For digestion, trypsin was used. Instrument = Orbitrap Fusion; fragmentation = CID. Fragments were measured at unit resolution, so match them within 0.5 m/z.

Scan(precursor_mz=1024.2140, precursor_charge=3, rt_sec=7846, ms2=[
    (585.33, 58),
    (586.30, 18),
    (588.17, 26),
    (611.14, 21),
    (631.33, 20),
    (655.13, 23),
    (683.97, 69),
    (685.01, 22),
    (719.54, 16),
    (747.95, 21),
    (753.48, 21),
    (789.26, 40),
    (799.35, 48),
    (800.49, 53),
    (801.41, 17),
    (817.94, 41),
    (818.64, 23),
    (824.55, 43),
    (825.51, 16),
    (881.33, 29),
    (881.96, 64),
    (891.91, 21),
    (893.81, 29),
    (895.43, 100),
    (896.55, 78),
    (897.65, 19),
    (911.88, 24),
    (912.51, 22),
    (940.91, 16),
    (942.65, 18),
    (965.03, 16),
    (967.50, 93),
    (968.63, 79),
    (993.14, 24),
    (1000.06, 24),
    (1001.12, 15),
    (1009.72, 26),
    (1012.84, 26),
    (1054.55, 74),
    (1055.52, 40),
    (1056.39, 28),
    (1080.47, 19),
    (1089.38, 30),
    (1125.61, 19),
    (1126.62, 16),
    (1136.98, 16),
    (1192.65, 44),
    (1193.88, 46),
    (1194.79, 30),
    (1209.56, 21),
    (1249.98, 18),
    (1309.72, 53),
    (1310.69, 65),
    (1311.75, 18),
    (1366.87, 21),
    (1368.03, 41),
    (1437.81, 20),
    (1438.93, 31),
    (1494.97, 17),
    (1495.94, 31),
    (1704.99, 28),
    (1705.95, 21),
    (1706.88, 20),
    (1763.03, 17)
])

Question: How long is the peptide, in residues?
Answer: A total of 31 residues.

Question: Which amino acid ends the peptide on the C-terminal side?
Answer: Arginine, R.

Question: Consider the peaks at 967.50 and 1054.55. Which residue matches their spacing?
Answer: A residue mass of 87.03, that of serine (S), matches the observed gap of 87.05.

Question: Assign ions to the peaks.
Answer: 631.33 (y6) | 799.35 (y8 +PA) | 967.50 (y10 +PA) | 1054.55 (y11 +S) | 1125.61 (y12 +A) | 1309.72 (y14 +PS) | 683.97 (y15++ +G) | 789.26 (y17++ +PL) | 911.88 (y20++ +GMG) | 585.33 (b3 +(+229.16)-ELL) | 753.48 (b5 +PA) | 824.55 (b6 +A) | 895.43 (b7 +A) | 1192.65 (b10 +PTV) | 1437.81 (b13 +GGM) | 719.54 (b13++) | 1704.99 (b16 +GPL) | 881.96 (b17++ +G) | 1136.98 (b23++) | 1000.06 (b20-H2O++) | 586.30 (b3 isotope) | 825.51 (b6 isotope) | 1055.52 (y11 isotope) | 1126.62 (y12 isotope) | 1705.95 (b16 isotope)

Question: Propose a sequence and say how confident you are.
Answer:
* (+229.16)-ELLPAAAPTVGGMGPLGPSASPAPAEAGQAR, probability 99%

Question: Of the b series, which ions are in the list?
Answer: b3, b5, b6, b7, b10, b13, b16, b17 and b23.

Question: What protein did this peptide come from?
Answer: Vps51 (PAPYR_5388, A0ABQ8UI03), residues 922 to 952.

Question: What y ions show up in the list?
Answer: y6, y8, y10, y11, y12, y14, y15, y17 and y20.